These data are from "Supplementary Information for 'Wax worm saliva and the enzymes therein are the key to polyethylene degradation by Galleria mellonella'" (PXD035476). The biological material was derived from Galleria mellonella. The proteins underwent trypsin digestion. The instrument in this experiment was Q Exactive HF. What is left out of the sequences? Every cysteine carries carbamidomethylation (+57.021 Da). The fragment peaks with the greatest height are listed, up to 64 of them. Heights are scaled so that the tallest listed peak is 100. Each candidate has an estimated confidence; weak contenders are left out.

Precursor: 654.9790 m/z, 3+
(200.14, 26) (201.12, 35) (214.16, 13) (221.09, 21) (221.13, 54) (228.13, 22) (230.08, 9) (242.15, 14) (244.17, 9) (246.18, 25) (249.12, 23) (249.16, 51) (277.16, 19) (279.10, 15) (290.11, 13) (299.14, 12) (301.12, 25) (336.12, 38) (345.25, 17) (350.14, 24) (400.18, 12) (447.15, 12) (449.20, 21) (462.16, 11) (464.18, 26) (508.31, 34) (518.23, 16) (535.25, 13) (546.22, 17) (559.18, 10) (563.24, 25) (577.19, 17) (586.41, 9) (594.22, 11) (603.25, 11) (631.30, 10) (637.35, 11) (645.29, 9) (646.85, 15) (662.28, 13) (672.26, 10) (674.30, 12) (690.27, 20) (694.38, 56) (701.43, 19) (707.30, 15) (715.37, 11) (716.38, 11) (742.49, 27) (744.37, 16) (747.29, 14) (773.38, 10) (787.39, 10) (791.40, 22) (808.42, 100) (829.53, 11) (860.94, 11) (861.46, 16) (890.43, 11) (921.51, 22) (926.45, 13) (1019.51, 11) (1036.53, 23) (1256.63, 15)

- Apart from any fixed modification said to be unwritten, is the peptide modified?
  No modification to report.

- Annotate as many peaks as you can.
  808.42 y7 | 694.38 y6 | 336.12 int(YGD) | 508.31 y4 | 464.18 int(NGEY) | 246.18 y2 | 301.12 int(NGE) | 350.14 int(GEY) | 1036.53 y9 | 921.51 y8 | 791.40 y7-17 | 449.20 int(IGYD) | 690.27 b7-17 | 345.25 y3 | 577.19 b6-17 | 707.30 b7 | 1256.63 y11 | 747.29 b8-17 | 290.11 b3-18 | 400.18 int(GDNI) | 637.35 y5 | 462.16 b5-18 | 594.22 b6 | 1019.51 y9-17

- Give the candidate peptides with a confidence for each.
  GSYGDNIGYDINGEYVVK
Match probability: 0.99
Could also be: none close

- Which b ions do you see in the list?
  b6 and b7.

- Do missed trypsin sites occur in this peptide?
  Missed sites: 0.